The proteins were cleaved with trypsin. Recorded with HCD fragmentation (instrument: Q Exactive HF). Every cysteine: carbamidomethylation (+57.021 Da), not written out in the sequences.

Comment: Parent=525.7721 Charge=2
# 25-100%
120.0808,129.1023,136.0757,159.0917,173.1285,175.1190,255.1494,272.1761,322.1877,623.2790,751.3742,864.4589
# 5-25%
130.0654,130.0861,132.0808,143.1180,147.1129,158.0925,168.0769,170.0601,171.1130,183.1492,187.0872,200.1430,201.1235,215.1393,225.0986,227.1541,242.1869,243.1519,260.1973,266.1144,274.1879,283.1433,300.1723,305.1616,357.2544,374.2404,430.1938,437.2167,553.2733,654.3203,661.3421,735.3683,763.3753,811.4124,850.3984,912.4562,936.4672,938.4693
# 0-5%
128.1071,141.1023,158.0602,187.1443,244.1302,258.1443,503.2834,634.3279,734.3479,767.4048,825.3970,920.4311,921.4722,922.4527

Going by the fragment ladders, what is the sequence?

The precursor ion (m/z 525.7721, charge 2+) has a neutral mass of 1049.530 Da.

With water plus a proton (19.018) as the starting point, the y ladder from the C-terminus reads:
y1 175.1190: +156.1012 = R
y2 322.1877: +147.0687 = F
y3 437.2167: +115.0290 = D
y ion 623.2790: +186.0623 = a gap (could be W, or A + D, or E + G, in either order)
y ion 751.3742: +128.0952 = K
y ion 864.4589: +113.0847 = L/I
Difference between MH+ and the last y ion: 186.08 = W

Sequence with mass gaps: WLK[186.0623 Da]DFR. Leu and Ile weigh the same, so both are written L.

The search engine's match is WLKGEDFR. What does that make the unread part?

- GE: calculated 186.064, observed 186.0623
The peptide's calculated mass is 1049.529 Da.

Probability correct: 99%
Assignments: 120.0808 -> immonium F, 158.0925 -> y1-NH3, 159.0917 -> immonium W, 175.1190 -> y1, 242.1869 -> internal-LK, 272.1761 -> a2, 300.1723 -> b2, 305.1616 -> y2-NH3, 322.1877 -> y2, 430.1938 -> internal-KGED, 437.2167 -> y3, 623.2790 -> y5, 734.3479 -> y6-NH3, 751.3742 -> y6, 864.4589 -> y7